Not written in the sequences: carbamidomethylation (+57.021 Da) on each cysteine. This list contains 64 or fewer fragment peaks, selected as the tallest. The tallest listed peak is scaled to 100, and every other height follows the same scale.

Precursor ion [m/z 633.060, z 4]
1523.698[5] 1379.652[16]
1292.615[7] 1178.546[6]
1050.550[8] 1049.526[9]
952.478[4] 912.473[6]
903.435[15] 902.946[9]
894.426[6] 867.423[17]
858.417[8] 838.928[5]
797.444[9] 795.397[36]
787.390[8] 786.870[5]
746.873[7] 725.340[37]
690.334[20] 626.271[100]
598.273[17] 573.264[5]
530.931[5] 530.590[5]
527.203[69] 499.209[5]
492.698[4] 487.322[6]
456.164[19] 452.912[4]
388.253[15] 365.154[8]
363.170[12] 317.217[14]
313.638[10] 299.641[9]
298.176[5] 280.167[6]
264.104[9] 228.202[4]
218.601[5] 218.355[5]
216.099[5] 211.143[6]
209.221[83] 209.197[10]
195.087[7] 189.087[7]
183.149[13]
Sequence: HGTCAVVAGSPISNEHDYFVAGLK
Match confidence: confident
Chemical formula: C111H169N31O35S; Calculated monoisotopic mass: 2528.2118 Da; Explained intensity: 71%; Bond coverage: 16 of 23; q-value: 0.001; Species: Dictyostelium discoideum; Neutral mass: 2528.211 Da; Residues the ladder does not order: H1-G2, T3-C4, G9-S10, N14-E15, Y18-F19, G22-K24
Fragment assignments:
1523.698[5](unknown) 1379.652[16](y12)
1292.615[7](y11) 1178.546[6](unknown)
1050.550[8](unknown) 1049.526[9](y9)
952.478[4](y18^2) 912.473[6](y8)
903.435[15](unknown) 902.946[9](y17^2)
894.426[6](y17-NH3^2) 867.423[17](y16^2)
858.417[8](y16-H2O^2) 838.928[5](unknown)
797.444[9](y7) 795.397[36](y14^2)
787.390[8](unknown) 786.870[5](unknown)
746.873[7](y13^2) 725.340[37](b7)
690.334[20](y12^2) 626.271[100](b6)
598.273[17](a6) 573.264[5](unknown)
530.931[5](unknown) 530.590[5](unknown)
527.203[69](b5) 499.209[5](a5)
492.698[4](unknown) 487.322[6](y5)
456.164[19](b4) 452.912[4](unknown)
388.253[15](y4) 365.154[8](unknown)
363.170[12](b7^2) 317.217[14](y3)
313.638[10](b6^2) 299.641[9](unknown)
298.176[5](int SPI) 280.167[6](int SPI-H2O)
264.104[9](b5^2) 228.202[4](unknown)
218.601[5](unknown) 218.355[5](unknown)
216.099[5](int AGS) 211.143[6](int PI)
209.221[83](unknown) 209.197[10](unknown)
195.087[7](b2) 189.087[7](unknown)
183.149[13](int PI-CO)

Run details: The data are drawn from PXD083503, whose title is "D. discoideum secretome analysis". The analysed material came from Dictyostelium discoideum. The sample: material: culture supernatant (secretome); treatment: starvation; time: 6 h; medium: phosphate buffer-sorbitol with 100 µM CaCl2. Enzyme: trypsin. Data acquired on Q Exactive.